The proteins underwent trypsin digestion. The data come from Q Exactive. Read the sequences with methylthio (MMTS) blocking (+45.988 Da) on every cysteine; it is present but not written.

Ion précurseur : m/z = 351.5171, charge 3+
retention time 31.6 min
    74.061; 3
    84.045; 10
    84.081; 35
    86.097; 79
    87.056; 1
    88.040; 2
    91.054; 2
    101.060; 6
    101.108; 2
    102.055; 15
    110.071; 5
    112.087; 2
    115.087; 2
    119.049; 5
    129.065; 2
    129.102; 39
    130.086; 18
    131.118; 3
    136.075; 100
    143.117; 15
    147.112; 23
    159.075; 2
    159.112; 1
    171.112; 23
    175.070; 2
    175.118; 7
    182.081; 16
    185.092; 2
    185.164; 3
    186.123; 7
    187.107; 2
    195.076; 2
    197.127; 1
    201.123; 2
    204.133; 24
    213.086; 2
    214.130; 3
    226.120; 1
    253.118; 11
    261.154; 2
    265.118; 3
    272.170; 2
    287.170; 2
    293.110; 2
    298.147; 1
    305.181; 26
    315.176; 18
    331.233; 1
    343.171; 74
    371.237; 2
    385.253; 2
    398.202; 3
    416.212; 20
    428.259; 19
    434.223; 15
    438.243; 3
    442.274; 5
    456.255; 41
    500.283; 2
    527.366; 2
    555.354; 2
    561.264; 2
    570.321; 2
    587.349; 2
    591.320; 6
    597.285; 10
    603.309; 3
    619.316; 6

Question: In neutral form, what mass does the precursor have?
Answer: Mass (neutral) 1051.529 Da, computed as (m/z − 1.00728) × 3.

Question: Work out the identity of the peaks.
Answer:
147.112 y1
74.061 y1++
204.133 y2
305.181 y3
434.223 y4
597.285 y5
214.130 b2
343.171 b3
456.255 b4
619.316 b5
129.102 y1-H2O
130.086 y1-NH3
186.123 y2-H2O
187.107 y2-NH3
287.170 y3-H2O
416.212 y4-H2O
438.243 b4-H2O
315.176 a3
428.259 a4
591.320 a5
159.075 internal TG
265.118 internal YE-CO
293.110 internal YE
84.045 imm(E-H2O)
84.081 imm(K-NH3)
86.097 imm(L/I)
101.108 imm(K)
102.055 imm(E)
112.087 imm(R-NH3)
136.075 imm(Y)

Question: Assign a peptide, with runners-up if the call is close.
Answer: RGEIYETGK (prob. 99%)

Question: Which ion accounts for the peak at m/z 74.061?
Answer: The signal at m/z 74.061 is annotated y1++: the last residue (K), charge 2+.

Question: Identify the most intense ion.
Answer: m/z 136.075 is labelled imm(Y), which refers to the immonium ion of tyrosine.

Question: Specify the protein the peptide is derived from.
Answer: Acyl-CoA desaturase 1 (OLE1, P21147), residues 500 to 508.

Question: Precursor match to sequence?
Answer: From the calculated m/z, 351.5172, an error of -0.3 ppm follows.